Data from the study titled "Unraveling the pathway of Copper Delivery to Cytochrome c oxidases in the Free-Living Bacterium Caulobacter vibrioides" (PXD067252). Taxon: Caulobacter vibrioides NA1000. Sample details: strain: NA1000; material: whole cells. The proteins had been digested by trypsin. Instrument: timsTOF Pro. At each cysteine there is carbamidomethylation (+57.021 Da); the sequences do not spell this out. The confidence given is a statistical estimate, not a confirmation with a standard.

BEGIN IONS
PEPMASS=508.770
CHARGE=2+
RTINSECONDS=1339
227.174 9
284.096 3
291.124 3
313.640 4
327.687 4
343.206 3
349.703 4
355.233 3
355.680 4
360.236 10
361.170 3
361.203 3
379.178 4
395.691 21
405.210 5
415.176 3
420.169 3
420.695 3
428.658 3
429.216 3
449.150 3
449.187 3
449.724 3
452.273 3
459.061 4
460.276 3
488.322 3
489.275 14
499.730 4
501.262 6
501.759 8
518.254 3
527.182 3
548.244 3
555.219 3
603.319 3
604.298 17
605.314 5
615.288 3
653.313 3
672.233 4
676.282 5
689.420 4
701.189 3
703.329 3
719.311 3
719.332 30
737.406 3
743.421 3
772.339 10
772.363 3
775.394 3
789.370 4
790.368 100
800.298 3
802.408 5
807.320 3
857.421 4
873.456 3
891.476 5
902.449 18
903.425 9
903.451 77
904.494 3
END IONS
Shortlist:
1. ILADDEKGR (99%)
Modifications: none
Elemental formula: C42H73N13O16
Theoretical neutral mass: 1015.5298 Da
Neutral mass: 1015.525 Da
Cleavage: one end was not made by the enzyme
Peak identities: 227.174 b2; 343.206 y3-NH3; 360.236 y3; 395.691 y7++; 489.275 y4; 604.298 y5; 719.332 y6; 772.363 y7-H2O; 790.368 y7; 903.451 y8